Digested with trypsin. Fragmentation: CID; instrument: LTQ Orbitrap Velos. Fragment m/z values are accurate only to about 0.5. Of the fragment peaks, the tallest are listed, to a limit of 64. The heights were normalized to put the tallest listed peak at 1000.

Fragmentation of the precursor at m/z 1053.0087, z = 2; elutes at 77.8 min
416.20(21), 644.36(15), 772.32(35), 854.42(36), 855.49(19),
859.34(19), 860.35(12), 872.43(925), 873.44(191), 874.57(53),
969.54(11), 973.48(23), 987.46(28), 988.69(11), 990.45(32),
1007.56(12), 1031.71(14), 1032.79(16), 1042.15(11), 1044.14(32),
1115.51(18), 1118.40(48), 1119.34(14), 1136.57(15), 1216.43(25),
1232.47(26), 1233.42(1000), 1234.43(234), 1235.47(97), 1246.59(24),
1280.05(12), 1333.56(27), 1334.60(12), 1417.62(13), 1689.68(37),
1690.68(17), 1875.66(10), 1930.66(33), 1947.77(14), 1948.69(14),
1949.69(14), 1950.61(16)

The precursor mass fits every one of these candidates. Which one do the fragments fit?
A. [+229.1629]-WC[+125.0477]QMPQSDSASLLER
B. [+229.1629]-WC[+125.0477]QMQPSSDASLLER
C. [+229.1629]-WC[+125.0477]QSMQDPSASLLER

C, peptide [+229.1629]-WC[+125.0477]QSMQDPSASLLER. Count the b and y ions that match: 7 for A, 8 for B and 15 for C.

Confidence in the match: 99%
Assignments:
y8 872.43
y9 +D 987.46
y11 +MQ 1246.59
y12 +S 1333.56
y14 +C[+125.0477]Q 1689.68
b1 +[+229.1629]-W 416.20
b3 +C[+125.0477]Q 772.32
b4 +S 859.34
b5 +M 990.45
b6 +Q 1118.40
b7 +D 1233.42
b9 +PS 1417.62
b14 1930.66
y8-H2O 854.42
b5-NH3 973.48
b7-NH3 1216.43
precursor-H2O^2+ 1044.14
b4 13C 860.35
y8 13C 873.44
b6 13C 1119.34
b7 13C 1234.43
y12 13C 1334.60
y14 13C 1690.68